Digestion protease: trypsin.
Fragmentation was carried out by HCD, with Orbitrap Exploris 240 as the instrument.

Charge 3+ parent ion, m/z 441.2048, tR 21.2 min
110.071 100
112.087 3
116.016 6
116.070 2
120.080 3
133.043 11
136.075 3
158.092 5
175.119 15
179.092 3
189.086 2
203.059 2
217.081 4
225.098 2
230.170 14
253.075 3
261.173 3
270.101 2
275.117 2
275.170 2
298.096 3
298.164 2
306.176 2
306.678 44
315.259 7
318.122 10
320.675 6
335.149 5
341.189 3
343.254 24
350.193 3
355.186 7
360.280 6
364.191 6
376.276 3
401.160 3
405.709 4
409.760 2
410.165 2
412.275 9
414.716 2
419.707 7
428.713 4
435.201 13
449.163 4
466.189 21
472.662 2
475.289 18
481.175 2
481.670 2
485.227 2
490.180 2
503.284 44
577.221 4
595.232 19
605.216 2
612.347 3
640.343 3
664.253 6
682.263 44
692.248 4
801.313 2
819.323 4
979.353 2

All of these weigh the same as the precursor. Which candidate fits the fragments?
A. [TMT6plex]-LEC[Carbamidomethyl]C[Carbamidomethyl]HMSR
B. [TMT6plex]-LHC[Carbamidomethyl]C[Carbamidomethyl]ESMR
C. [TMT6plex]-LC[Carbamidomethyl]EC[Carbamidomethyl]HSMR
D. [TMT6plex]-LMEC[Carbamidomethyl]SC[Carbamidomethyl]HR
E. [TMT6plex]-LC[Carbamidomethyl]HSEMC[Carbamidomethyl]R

Selected: E, [TMT6plex]-LC[Carbamidomethyl]HSEMC[Carbamidomethyl]R. In terms of matched b and y ions, the counts are 4 for A, 7 for B, 7 for C, 4 for D and 15 for E.

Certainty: firm, 99%
Peaks accounted for:
  110.071 imm H
  503.284 b2
  682.263 y5
  343.254 b1
  466.189 y3
  595.232 y4
  475.289 a2
  175.119 y1
  230.170 intact tag
  435.201 p-H2O+++
  133.043 imm C(cam)
  318.122 y2-NH3
  419.707 b5-H2O++
  315.259 a1
  355.186 b4-H2O++
  320.675 b3++
  664.253 y5-H2O
  364.191 b4++
  335.149 y2
  158.092 y1-NH3
  428.713 b5++
  577.221 y4-H2O
  819.323 y6
  217.081 internal SE
  449.163 y3-NH3
  401.160 y6-H2O++
  112.087 imm R-NH3
  298.096 internal C[Carbamidomethyl]H
  640.343 b3
  612.347 a3
  485.227 b6-H2O++
  490.180 y7++
  189.086 internal SE-CO
  270.101 internal C[Carbamidomethyl]H-CO
  410.165 y6++
  801.313 y6-H2O
  481.175 y7-H2O++
  979.353 y7
  481.670 y7-NH3++
  225.098 internal HS